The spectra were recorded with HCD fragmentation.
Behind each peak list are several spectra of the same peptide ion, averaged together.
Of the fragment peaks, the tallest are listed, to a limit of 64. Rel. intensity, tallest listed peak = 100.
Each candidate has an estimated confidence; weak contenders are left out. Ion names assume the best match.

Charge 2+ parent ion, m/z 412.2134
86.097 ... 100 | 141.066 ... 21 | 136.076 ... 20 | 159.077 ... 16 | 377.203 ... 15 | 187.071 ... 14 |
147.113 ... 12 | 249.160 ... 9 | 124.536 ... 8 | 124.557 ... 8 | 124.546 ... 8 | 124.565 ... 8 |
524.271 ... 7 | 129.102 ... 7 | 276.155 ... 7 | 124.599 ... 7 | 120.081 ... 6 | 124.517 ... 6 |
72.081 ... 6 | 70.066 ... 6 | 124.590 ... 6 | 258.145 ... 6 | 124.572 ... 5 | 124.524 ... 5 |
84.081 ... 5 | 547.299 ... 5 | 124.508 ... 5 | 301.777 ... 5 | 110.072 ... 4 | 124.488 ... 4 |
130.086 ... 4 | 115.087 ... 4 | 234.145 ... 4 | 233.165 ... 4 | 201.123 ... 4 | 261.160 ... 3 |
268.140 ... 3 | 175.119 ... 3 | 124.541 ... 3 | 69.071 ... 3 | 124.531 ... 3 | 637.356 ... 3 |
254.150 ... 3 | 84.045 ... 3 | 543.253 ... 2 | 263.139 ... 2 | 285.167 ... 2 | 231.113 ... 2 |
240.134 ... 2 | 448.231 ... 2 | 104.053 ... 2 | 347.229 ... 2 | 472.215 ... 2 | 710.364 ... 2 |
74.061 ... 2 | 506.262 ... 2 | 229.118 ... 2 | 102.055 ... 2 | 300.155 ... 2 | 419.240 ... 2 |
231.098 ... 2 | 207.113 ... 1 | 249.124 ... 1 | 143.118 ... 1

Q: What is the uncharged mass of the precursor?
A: Evaluating 2 × (m/z − 1.00728) gives 822.412 Da.

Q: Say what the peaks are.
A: 74.061 imm. T, 84.045 imm. E-H2O, 84.081 imm. K-NH3, 86.097 imm. L/I, 102.055 imm. E, 120.081 imm. F, 129.102 y1-H2O+, 130.086 y1-NH3+, 147.113 y1+, 159.077 a2+, 187.071 b2+, 201.123 internal DL-CO, 229.118 internal DL, 231.098 internal TE, 231.113 internal FT-H2O, 233.165 internal LF-CO, 249.124 internal FT, 258.145 y2-H2O+, 261.160 internal LF, 276.155 y2+, 300.155 b3+, 377.203 y3+, 506.262 y4-H2O+, 524.271 y4+, 637.356 y5+

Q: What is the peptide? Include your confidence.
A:
1. ADLFTEK: confident, 99%